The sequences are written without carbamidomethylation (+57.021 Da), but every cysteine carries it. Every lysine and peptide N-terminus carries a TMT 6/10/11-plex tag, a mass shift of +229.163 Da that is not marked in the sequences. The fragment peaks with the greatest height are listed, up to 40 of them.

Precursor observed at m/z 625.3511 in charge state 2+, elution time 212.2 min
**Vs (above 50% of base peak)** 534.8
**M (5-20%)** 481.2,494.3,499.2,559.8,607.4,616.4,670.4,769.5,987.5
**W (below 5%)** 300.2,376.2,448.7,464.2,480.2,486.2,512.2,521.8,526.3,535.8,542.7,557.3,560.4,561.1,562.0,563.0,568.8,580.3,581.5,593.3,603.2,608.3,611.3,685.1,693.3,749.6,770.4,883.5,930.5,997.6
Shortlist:
* LDVLVNNAY (confident, 99%)
Modifications: only the fixed ones
Chemical formula: C54[13C]4H93N12[15N]O17
Explained intensity: 23%
Bonds covered: 5 of 8
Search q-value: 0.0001
Protein: Dehydrogenase/reductase SDR family member 1 (Dhrs1, F7F1T8)
Location: 86-94
Species: Rattus norvegicus
Neutral mass: 1248.688 Da
Peptide ends: one end was not made by the enzyme
Order not fixed by the main ion series: L1-V3, A8-Y9
Interpreted peaks: y4-NH3 (464.2) | y4 (481.2) | b3 (557.3) | y5 (580.3) | p-H2O^2 (616.4) | b4 (670.4) | y6 (693.3) | b5 (769.5) | b5 isotope (770.4) | b6 (883.5) | b7 (997.6)

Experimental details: In terms of species, the sample is from Rattus norvegicus. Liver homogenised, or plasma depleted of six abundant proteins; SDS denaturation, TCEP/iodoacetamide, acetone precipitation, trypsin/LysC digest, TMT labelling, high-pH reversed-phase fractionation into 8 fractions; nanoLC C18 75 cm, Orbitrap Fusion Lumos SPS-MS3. Sample conditions: strain: Han Wistar (RjHan:WI); time: 12 weeks on diet; diet: CDAA and CSAA animals mixed in one TMT plex. Proteins were digested with trypsin. Instrument = Orbitrap Fusion Lumos; fragmentation = CID. Fragment m/z values are accurate only to about 0.5.